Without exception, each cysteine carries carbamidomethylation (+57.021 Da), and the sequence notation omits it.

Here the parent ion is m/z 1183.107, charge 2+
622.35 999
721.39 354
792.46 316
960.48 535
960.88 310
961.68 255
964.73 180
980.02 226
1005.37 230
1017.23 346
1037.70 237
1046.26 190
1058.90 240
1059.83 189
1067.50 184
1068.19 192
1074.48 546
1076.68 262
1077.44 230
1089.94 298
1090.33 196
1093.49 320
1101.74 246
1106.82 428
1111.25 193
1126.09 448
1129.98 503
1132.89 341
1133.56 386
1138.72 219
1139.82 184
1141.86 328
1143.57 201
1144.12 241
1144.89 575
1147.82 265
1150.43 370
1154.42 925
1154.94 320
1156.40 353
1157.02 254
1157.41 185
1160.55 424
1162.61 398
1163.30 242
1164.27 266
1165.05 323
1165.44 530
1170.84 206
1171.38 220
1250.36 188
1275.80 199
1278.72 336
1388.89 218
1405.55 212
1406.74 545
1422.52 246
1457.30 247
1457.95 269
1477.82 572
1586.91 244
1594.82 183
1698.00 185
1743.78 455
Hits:
- VNNLLNGYAQGFNPAAVGGYGLR (very strong)
Calculated mass: 2364.1975 Da
Bond coverage: 11 of 22
Explained peaks:
622.35 999 y6
721.39 354 y7
792.46 316 y8
960.48 535 y10
960.88 310 ?
961.68 255 ?
964.73 180 ?
980.02 226 ?
1005.37 230 ?
1017.23 346 ?
1037.70 237 ?
1046.26 190 ?
1058.90 240 ?
1059.83 189 ?
1067.50 184 ?
1068.19 192 ?
1074.48 546 y11
1076.68 262 y21^2+
1077.44 230 ?
1089.94 298 ?
1090.33 196 ?
1093.49 320 ?
1101.74 246 ?
1106.82 428 ?
1111.25 193 ?
1126.09 448 ?
1129.98 503 ?
1132.89 341 ?
1133.56 386 y22^2+
1138.72 219 ?
1139.82 184 ?
1141.86 328 ?
1143.57 201 ?
1144.12 241 ?
1144.89 575 ?
1147.82 265 ?
1150.43 370 ?
1154.42 925 ?
1154.94 320 ?
1156.40 353 ?
1157.02 254 ?
1157.41 185 ?
1160.55 424 ?
1162.61 398 ?
1163.30 242 ?
1164.27 266 ?
1165.05 323 ?
1165.44 530 ?
1170.84 206 ?
1171.38 220 ?
1250.36 188 ?
1275.80 199 ?
1278.72 336 y13
1388.89 218 ?
1405.55 212 b13
1406.74 545 y14
1422.52 246 ?
1457.30 247 ?
1457.95 269 ?
1477.82 572 y15
1586.91 244 ?
1594.82 183 ?
1698.00 185 y17
1743.78 455 b17

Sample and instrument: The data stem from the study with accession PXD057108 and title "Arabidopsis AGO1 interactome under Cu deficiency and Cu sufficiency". Material from Arabidopsis thaliana was analysed. Sample conditions: strain: Col-0; material: seedlings; time: 12 days growth; extract: Strep-Tactin affinity purification of TST-AGO1 complexes. Proteins were subjected to digestion with trypsin. Note that the data were acquired on Orbitrap Fusion with CID fragmentation. MS2 resolution: low (0.5 m/z tolerance).